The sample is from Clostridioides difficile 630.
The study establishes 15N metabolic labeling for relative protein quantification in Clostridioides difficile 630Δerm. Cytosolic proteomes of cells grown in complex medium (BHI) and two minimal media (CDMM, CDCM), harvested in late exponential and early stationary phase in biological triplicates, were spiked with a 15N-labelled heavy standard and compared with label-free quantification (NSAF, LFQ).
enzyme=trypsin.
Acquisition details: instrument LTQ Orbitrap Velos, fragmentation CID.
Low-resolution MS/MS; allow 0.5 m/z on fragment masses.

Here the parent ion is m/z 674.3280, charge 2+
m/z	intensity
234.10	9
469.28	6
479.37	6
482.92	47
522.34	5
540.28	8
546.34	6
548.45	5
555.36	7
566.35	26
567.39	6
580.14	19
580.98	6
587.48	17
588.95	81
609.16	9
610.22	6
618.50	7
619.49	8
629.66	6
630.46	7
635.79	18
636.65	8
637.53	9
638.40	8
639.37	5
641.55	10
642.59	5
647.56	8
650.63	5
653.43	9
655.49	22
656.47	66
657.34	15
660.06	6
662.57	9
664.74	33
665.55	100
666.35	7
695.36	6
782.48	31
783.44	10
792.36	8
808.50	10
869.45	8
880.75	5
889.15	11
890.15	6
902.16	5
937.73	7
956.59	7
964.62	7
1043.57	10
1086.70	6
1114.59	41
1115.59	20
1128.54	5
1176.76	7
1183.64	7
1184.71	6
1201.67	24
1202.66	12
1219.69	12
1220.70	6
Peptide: GNPDRIESSSASK (near certain)
Modifications: none | Formula: C53H90N18O23 | Theoretical neutral mass: 1346.6426 Da | Mass error: -0.9 ppm | Explained intensity: 54% | Cleavages seen: 10 of 12 | Source protein: Glycine reductase complex component B gamma subunit (Selenocysteine) (grdB, Q185M3) | Protein positions: 242-254 | Order not shown by the fragments: G1-N2, P3-D4
Fragment assignments:
234.10	9	y2
469.28	6	?
479.37	6	y5
482.92	47	y9^2+
522.34	5	b5-H2O
540.28	8	?
546.34	6	?
548.45	5	y6-H2O
555.36	7	?
566.35	26	y6
567.39	6	y6 13C
580.14	19	?
580.98	6	?
587.48	17	?
588.95	81	y11^2+
609.16	9	?
610.22	6	?
618.50	7	?
619.49	8	?
629.66	6	?
630.46	7	?
635.79	18	?
636.65	8	?
637.53	9	?
638.40	8	?
639.37	5	?
641.55	10	?
642.59	5	?
647.56	8	?
650.63	5	?
653.43	9	b6
655.49	22	?
656.47	66	?
657.34	15	?
660.06	6	?
662.57	9	?
664.74	33	?
665.55	100	prec-H2O^2+
666.35	7	?
695.36	6	y7
782.48	31	b7
783.44	10	b7 13C
792.36	8	?
808.50	10	y8
869.45	8	b8
880.75	5	?
889.15	11	?
890.15	6	?
902.16	5	?
937.73	7	?
956.59	7	b9
964.62	7	y9
1043.57	10	b10
1086.70	6	?
1114.59	41	b11
1115.59	20	b11 13C
1128.54	5	?
1176.76	7	y11
1183.64	7	b12-H2O
1184.71	6	?
1201.67	24	b12
1202.66	12	b12 13C
1219.69	12	?
1220.70	6	?